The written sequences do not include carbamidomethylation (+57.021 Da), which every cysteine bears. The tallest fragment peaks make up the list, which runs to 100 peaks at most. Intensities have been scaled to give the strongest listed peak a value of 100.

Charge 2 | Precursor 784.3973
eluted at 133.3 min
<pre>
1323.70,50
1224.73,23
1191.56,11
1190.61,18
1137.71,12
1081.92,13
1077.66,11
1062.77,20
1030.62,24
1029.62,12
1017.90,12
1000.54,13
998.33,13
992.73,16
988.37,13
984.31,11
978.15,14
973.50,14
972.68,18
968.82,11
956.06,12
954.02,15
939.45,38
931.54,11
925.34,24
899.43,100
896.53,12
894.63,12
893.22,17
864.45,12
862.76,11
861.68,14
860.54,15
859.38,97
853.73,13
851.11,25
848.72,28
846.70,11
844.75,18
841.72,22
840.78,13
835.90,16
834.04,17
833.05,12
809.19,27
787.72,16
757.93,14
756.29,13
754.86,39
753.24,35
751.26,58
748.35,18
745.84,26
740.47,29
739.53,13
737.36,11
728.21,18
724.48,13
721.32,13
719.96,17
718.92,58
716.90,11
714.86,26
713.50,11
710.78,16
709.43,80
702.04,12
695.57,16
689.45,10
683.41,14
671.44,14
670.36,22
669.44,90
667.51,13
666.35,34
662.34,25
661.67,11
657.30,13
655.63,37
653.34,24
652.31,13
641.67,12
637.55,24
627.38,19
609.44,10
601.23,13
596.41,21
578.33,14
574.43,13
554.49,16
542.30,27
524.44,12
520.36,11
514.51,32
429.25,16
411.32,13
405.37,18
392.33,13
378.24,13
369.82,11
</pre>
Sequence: DYVQYLPDSEILL - highly likely, 90%
Monoisotopic mass: 1566.7817 Da
Species: Schizosaccharomyces pombe
Assignments: b3 (378.24), y5 (574.43), b5-NH3 (652.31), b5 (669.44), b5 13C (670.36), y6 (689.45), y8 (899.43), y9 (1062.77), y10 (1190.61), y10 13C (1191.56), b11 (1323.70)

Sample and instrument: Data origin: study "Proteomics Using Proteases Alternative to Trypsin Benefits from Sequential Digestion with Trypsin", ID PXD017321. Species of origin: Schizosaccharomyces pombe OY26. Acquisition details: instrument LTQ Orbitrap Elite, fragmentation CID. Fragments were measured at unit resolution, so match them within 0.5 m/z.